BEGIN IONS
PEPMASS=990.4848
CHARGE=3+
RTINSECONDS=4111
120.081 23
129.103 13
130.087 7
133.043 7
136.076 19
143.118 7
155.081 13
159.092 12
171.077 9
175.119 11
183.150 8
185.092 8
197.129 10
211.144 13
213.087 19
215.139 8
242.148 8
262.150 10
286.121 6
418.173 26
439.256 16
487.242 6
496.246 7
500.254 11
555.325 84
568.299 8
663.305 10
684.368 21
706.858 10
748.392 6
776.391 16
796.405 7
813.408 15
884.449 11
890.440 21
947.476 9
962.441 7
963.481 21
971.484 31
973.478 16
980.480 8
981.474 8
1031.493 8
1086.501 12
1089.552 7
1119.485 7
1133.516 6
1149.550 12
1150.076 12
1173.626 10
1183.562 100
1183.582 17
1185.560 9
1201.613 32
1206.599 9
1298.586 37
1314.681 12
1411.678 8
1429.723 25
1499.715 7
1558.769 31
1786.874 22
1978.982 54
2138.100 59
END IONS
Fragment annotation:
y1	175.119
y2	262.150
y5	555.325
y6	684.368
y7	813.408
y8	884.449
y9	971.484
y10	1086.501
y11	1183.562
y12	1298.586
y13	1411.678
y18	1978.982
b4	500.254
b5	663.305
b6	776.391
b7	890.440
b8++	496.246
b10	1201.613
b11	1314.681
b12	1429.723
b13	1558.769
b15	1786.874
y18-NH3++	981.474
y19-H2O++	1031.493
b8-H2O	973.478
b8-H2O++	487.242
b12-NH3++	706.858
a10	1173.626
PL-CO internal	183.150
DP-CO internal	185.092
PV internal	197.129
PL internal	211.144
DP internal	213.087
PLLD internal	439.256
PLLDE internal	568.299
imm Y	136.076
Possible peptides: {"RLDDYLNTPLLDEIDPDSAEEPPVSR": "almost certain, 99%"}
Modifications: none
Molecular formula: C128H201N33O48
Matched intensity: 68%
Bond coverage: 19 of 25
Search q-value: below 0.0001
From protein: Chloride intracellular channel protein 2 (CLIC2, O15247)
Position in protein: 145-170
Order not shown by the fragments: R1-D4, P9-L10, P22-V24

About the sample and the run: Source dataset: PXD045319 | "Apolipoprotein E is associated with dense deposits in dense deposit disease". This one is from Homo sapiens. Sample details: material: laser-microdissected glomeruli (FFPE kidney biopsy). Proteins were cut into peptides with trypsin.